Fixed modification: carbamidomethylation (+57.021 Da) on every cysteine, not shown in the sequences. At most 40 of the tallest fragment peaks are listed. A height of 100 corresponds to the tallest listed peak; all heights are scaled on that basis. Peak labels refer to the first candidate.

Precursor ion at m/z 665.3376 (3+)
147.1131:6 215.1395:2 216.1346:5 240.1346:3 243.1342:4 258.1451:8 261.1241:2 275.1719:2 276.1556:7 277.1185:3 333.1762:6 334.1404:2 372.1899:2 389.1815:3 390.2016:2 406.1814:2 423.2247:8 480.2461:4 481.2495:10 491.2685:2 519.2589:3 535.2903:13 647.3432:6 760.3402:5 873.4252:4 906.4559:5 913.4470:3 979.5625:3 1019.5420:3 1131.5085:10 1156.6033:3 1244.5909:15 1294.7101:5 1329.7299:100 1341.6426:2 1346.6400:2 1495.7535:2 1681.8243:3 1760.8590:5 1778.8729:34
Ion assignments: 147.11 -> y1 | 275.17 -> y2 | 535.29 -> y4 | 906.46 -> y7 | 1019.54 -> y8 | 1156.60 -> y9 | 1495.75 -> y12 | 1681.82 -> y14 | 1778.87 -> y15 | 216.13 -> b2 | 1346.64 -> b12 | 258.15 -> y2-NH3 | 1760.86 -> y15-H2O | 389.18 -> internal PYQ
Ranking:
1) SKPGEHTTHIEELPYQK	0.99
Modified residues: none
Formula: C88H136N24O29
Calculated monoisotopic mass: 1992.9905 Da
Mass error: +0.2 ppm
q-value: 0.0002
Species: Streptomyces rimosus
Precursor neutral mass: 1992.991 Da

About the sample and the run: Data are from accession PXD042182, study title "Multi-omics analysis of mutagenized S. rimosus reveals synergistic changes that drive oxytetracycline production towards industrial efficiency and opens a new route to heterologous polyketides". The sample analysed here came from Streptomyces rimosus subsp. rimosus. Sample details: material: cells. The proteins were cleaved with trypsin. The instrument was Q Exactive HF. Note that fragments of known charge are reported as if singly charged.